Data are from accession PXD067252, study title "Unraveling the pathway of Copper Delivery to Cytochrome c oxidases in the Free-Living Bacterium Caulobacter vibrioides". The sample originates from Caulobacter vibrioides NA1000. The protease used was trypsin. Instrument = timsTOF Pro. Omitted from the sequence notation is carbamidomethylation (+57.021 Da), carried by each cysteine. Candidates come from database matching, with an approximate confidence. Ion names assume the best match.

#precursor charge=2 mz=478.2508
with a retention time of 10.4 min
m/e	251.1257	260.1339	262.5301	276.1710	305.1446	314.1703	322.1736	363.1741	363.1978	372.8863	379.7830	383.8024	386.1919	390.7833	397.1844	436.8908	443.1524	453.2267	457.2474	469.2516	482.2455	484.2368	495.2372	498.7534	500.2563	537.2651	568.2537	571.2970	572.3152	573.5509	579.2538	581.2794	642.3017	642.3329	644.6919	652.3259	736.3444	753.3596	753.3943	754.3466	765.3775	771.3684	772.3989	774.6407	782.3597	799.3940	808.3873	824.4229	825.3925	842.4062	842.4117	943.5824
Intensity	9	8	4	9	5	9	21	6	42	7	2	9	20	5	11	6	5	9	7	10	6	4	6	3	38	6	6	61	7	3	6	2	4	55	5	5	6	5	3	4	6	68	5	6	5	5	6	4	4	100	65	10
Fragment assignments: y(2) +TR (276.17), y(3) +S (363.20), y(4) +H (500.26), y(5) +A (571.30), y(6) +A (642.33), y(7) +E (771.37), y(7)++ (386.19), y(8) +A (842.41), b(3) +IAE (314.17), y(4)-H2O (482.25), y(7)-H2O (753.36), y(7)-NH3 (754.35), y(8)-NH3 (825.39), p-H2O++ (469.25), internal-AHST (397.18)
Proposed sequence: IAEAAHSTR
ID confidence: confident
Modified residues: none; Chemical formula: C39H66N14O14; Calculated mass: 954.4883 Da; Explained intensity: 56%; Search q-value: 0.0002; Source protein: Citrate lyase beta chain/citryl-CoA lyase subunit (CCNA_03774, A0A0H3CCF9); Residues: 139-147; Species: Caulobacter vibrioides; Neutral mass: 954.487 Da; Specificity: one end was not made by the enzyme; Stretches of unproven order: T8-R9